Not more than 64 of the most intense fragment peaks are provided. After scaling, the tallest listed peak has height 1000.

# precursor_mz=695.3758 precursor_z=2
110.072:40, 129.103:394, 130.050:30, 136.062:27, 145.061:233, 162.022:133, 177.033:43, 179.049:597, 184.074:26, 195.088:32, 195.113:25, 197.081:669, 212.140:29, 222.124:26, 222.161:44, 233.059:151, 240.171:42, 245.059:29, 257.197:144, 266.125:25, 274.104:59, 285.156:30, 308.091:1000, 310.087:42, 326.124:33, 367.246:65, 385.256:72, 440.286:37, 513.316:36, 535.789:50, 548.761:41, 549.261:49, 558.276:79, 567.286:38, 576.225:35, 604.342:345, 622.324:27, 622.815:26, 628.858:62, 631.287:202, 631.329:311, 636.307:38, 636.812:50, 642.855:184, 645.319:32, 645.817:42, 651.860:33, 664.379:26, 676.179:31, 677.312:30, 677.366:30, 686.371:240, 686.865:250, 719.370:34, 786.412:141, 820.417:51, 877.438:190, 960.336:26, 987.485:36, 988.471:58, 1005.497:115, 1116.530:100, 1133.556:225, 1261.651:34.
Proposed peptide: KKQQGTDGARTLS - very strong, 99%
Chemical formula: C56H100N20O21
Theoretical neutral mass: 1388.7372 Da
Precursor error: -0.1 ppm
From protein: Osteoclast-stimulating factor 1 (Ostf1, Q62422)
Location: 191-203
Taxon: Mus musculus
Assigned peaks:
240.17 → b2-NH3
257.20 → b2
274.10 → int GTD
367.25 → b3-H2O
385.26 → b3
513.32 → b4
535.79 → b10(2+)
558.28 → y11-H2O(2+)
567.29 → y11(2+)
604.34 → y6
622.32 → y12-H2O(2+)
622.82 → y12-NH3(2+)
631.33 → y12(2+)
642.86 → b12(2+)
686.37 → prec-H2O(2+)
686.87 → prec-NH3(2+)
719.37 → y7
786.41 → b7
820.42 → y8
877.44 → y9
987.49 → y10-H2O
988.47 → y10-NH3
1005.50 → y10
1116.53 → y11-NH3
1133.56 → y11
1261.65 → y12

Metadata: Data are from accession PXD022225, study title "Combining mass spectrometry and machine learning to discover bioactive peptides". Origin (species): Mus musculus. Keep in mind that nobody digested this sample with a protease before measuring it. Fragmentation = HCD.